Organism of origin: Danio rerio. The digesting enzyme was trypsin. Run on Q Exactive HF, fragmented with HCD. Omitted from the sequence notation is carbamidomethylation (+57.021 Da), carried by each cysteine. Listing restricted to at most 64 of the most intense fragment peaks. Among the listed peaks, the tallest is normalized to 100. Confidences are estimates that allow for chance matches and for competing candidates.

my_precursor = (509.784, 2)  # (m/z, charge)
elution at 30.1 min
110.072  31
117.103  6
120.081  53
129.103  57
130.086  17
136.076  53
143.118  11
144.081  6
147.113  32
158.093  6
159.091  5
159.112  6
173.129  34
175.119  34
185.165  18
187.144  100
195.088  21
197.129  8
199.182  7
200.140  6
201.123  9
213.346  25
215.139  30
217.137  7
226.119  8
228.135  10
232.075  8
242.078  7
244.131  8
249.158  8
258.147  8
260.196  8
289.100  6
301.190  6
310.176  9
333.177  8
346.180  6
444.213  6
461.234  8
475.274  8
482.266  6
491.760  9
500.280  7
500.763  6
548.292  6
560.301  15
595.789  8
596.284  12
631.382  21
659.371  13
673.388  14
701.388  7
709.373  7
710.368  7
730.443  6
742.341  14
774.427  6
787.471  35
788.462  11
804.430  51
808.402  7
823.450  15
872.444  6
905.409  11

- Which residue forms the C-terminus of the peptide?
  Lysine, written K.

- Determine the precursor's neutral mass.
  Subtract 1.00728 from the m/z and multiply the result by 2: 1017.553 Da.

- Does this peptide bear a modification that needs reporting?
  No, nothing to report.

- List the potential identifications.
  TLMLVQADK
P(correct): 99%
Alternative assignments: none in contention

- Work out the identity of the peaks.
  y1-H2O+	129.10
y1-NH3+	130.09
y1+	147.11
a2+	187.14
b2-H2O+	197.13
b2+	215.14
y2-H2O+	244.13
y3+	333.18
b3+	346.18
y4-NH3+	444.21
y4+	461.23
y5+	560.30
y6+	673.39
y7+	804.43

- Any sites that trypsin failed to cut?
  Zero missed sites.

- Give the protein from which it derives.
  Uncharacterized protein LOC564884 (si:ch211-271e10.3, A2BHM3), residues 51 to 59.

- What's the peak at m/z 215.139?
  The peak at m/z 215.139 is b2+: the first 2 residues (TL), charge 1+.

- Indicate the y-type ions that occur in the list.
  y1, y3, y4, y5, y6 and y7.